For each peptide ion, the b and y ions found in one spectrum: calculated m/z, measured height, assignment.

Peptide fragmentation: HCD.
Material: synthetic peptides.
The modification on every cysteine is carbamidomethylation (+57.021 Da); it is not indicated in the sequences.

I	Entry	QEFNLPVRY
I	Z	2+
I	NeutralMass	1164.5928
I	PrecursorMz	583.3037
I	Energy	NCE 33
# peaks
182.081(2) [y1]
258.108(12) [b2]
267.655(1) [y4 2+]
324.197(1) [y5 2+]
338.182(9) [y2]
405.177(4) [b3]
437.251(6) [y3]
492.767(15) [b8 2+]
519.220(1) [b4]
534.303(100) [y4]
647.388(25) [y5]
761.430(30) [y6]
908.499(47) [y7]
1037.542(7) [y8]

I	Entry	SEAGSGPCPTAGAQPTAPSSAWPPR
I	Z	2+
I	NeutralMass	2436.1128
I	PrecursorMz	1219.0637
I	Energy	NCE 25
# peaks
175.119(3) [y1]
272.172(4) [y2]
369.224(71) [y3]
555.304(11) [y4]
626.341(2) [y5]
713.373(3) [y6]
746.277(10) [b8]
800.405(3) [y7]
846.429(6) [y17 2+]
897.458(68) [y8]
944.378(6) [b10]
968.495(14) [y9]
974.970(24) [y19 2+]
1003.481(29) [y20 2+]
1015.415(15) [b11]
1046.997(6) [y21 2+]
1069.542(3) [y10]
1072.436(4) [b12]
1075.508(16) [y22 2+]
1111.026(10) [y23 2+]
1143.474(14) [b13]
1166.595(100) [y11]
1175.548(3) [y24 2+]
1271.532(35) [b14]
1294.654(17) [y12]
1365.691(6) [y13]
1422.712(35) [y14]
1469.633(3) [b16]
1493.750(10) [y15]
1540.670(16) [b17]
1594.797(2) [y16]
1691.850(26) [y17]
1948.933(2) [y19]

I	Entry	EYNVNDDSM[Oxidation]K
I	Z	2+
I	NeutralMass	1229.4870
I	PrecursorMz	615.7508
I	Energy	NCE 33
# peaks
147.113(26) [y1]
293.113(22) [b2]
294.148(11) [y2]
381.180(23) [y3]
407.156(19) [b3]
496.207(21) [y4]
611.234(34) [y5]
725.277(100) [y6]
824.345(34) [y7]
938.388(35) [y8]

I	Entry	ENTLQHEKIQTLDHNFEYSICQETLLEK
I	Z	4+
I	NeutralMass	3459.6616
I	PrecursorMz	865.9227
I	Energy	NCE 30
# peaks
147.113(24) [y1]
276.155(9) [y2]
389.239(26) [y3]
510.755(33) [y8 2+]
567.297(7) [y9 2+]
601.299(25) [b15 3+]
603.371(28) [y5]
650.322(14) [b16 3+]
693.336(68) [b17 3+]
732.414(31) [y6]
844.424(10) [b14 2+]
860.472(42) [y7]
901.445(33) [b15 2+]
974.979(10) [b16 2+]
1020.503(100) [y8]
1039.500(44) [b17 2+]
1039.517(44) [y25 3+]
1121.032(12) [b18 2+]
1133.587(29) [y9]
1164.548(11) [b19 2+]
1220.619(29) [y10]
1221.622(35) [b10]

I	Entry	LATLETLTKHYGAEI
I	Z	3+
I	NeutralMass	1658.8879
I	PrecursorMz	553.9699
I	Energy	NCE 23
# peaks
132.102(7) [y1]
185.128(21) [b2]
261.145(1) [y2]
286.176(3) [b3]
389.203(1) [y4]
516.280(1) [y9 2+]
528.303(1) [b5]
552.266(1) [y5]
566.803(2) [y10 2+]
631.325(9) [y11 2+]
687.867(12) [y12 2+]
689.325(1) [y6]
700.383(2) [b13 2+]
738.391(100) [y13 2+]
764.904(25) [b14 2+]
773.909(36) [y14 2+]
817.420(1) [y7]
918.468(1) [y8]

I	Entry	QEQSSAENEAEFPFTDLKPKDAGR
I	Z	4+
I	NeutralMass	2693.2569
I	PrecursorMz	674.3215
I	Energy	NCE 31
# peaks
175.119(6) [y1]
258.108(5) [b2]
303.178(22) [y3]
322.180(3) [y6 2+]
386.167(5) [b3]
386.227(2) [y7 2+]
418.204(2) [y4]
442.769(6) [y8 2+]
448.914(19) [y12 3+]
497.937(6) [y13 3+]
500.283(2) [y9 2+]
546.299(4) [y5]
550.807(13) [y10 2+]
560.231(3) [b5]
624.341(15) [y11 2+]
631.268(6) [b6]
643.352(41) [y6]
672.867(100) [y12 2+]
746.401(40) [y13 2+]
760.311(8) [b7]
770.373(2) [y21 3+]
771.447(12) [y7]
810.923(25) [y14 2+]
846.441(21) [y15 2+]
874.354(7) [b8]
884.531(9) [y8]
910.963(4) [y16 2+]
967.984(3) [y17 2+]
999.558(6) [y9]
1003.396(2) [b9]
1100.606(7) [y10]
1203.476(2) [b11]
1247.674(3) [y11]
1344.727(6) [y12]

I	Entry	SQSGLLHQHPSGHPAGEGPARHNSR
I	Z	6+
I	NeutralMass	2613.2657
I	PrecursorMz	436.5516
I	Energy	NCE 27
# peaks
175.119(4) [y1]
216.098(19) [b2]
416.878(97) [y12 3+]
419.226(9) [y7 2+]
447.736(42) [y8 2+]
462.564(7) [y13 3+]
494.752(4) [b9 2+]
510.582(10) [y15 3+]
512.255(7) [b15 3+]
512.258(7) [y9 2+]
513.253(8) [y4]
540.768(100) [y10 2+]
542.933(35) [y16 3+]
576.287(88) [y11 2+]
588.619(5) [y17 3+]
624.813(86) [y12 2+]
625.635(6) [b19 3+]
631.305(4) [y18 3+]
721.853(4) [y14 2+]
765.369(6) [y15 2+]
813.896(7) [y16 2+]